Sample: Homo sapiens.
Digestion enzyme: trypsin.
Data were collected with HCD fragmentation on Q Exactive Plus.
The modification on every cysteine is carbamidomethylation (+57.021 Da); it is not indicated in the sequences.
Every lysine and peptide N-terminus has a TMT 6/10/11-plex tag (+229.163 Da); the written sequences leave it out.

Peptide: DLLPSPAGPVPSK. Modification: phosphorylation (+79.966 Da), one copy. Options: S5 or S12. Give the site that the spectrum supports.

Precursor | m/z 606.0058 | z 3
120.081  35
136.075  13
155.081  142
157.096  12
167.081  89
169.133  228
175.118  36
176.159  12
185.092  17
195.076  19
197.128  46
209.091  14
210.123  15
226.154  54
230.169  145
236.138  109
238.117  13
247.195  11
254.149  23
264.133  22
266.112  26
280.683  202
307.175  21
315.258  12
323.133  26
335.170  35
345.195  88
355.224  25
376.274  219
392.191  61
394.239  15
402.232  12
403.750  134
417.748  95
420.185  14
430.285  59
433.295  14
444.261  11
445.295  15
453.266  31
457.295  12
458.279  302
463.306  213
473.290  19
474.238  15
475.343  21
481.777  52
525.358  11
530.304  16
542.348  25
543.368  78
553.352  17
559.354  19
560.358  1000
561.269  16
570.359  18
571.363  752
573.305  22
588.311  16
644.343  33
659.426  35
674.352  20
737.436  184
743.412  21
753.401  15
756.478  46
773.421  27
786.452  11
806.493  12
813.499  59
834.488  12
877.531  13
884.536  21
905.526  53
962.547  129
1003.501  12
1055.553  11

The signal assigned to y3 2+ at 280.683, y2 at 463.306 and y3 at 560.358 is compatible with S5 and not with S12. S5 bears the modification, and the peptide is DLLPS[Phospho]PAGPVPSK.

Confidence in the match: very high
Labelled peaks: 560.358: y3, 571.363: b3, 458.279: b2, 169.133: int PV-CO, 376.274: y1, 463.306: y2, 280.683: y3 2+, 737.436: b5-H3PO4, 230.169: tag ion, 155.081: int GP, 962.547: b8-H3PO4, 167.081: int PS-H2O, 345.195: b1, 543.368: a3, 430.285: a2, 813.499: y6, 905.526: b7-H3PO4, 756.478: y5, 197.128: int PV, 659.426: y4, 542.348: y3-H2O, 254.149: int GPV, 884.536: y7, 185.092: int PS, 553.352: b3-H2O, 445.295: y2-H2O, 157.096: int PS-CO, 1003.501: b7, 834.488: b6-H3PO4